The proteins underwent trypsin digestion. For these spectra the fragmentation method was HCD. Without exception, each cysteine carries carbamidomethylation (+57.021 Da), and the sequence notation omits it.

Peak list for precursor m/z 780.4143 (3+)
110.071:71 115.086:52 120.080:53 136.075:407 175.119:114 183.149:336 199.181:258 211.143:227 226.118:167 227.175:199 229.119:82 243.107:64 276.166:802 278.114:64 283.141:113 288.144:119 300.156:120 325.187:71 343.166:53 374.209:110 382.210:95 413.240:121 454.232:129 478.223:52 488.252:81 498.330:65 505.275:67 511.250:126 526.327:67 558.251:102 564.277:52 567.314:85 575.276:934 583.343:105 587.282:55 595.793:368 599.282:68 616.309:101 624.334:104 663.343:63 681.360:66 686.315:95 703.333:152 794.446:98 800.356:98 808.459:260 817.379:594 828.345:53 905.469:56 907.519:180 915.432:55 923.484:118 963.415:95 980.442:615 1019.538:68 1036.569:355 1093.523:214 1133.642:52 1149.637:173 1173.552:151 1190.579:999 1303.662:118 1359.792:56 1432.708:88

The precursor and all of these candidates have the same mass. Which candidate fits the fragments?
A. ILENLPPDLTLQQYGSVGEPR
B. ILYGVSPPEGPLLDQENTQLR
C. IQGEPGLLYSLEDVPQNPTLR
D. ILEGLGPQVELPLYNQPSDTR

D
b and y ion matches: 3 for A, 2 for B, 3 for C and 22 for D.

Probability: 0.99
Fragment ions: 1190.58 -> y10, 575.28 -> y5, 276.17 -> y2, 980.44 -> y8, 817.38 -> y7, 136.08 -> imm Y, 595.79 -> y10^2, 1036.57 -> b10, 183.15 -> internal LP-28, 808.46 -> b8, 199.18 -> a2, 211.14 -> internal LP, 1093.52 -> y9, 227.18 -> b2, 907.52 -> b9, 1149.64 -> b11, 226.12 -> internal PQ, 703.33 -> y6, 1173.55 -> y10-17, 454.23 -> internal PQVE, 413.24 -> b4, 300.16 -> internal LEG, 288.14 -> y5^2, 1303.66 -> y11, 175.12 -> y1, 283.14 -> internal GPQ, 374.21 -> internal PLY, 583.34 -> b6, 558.25 -> y5-17, 616.31 -> internal PLYNQ, 800.36 -> y7-17, 963.42 -> y8-17, 686.32 -> y6-17, 382.21 -> internal GPQV, 1432.71 -> y12, 567.31 -> internal PQVEL, 229.12 -> internal VE, 488.25 -> internal PLYN, 325.19 -> internal PQV, 1019.54 -> b10-17, 526.33 -> b5, 498.33 -> a5, 278.11 -> internal YN, 243.11 -> internal NQ, 1359.79 -> b13, 587.28 -> y10-17^2, 343.17 -> y6-18^2, 478.22 -> y4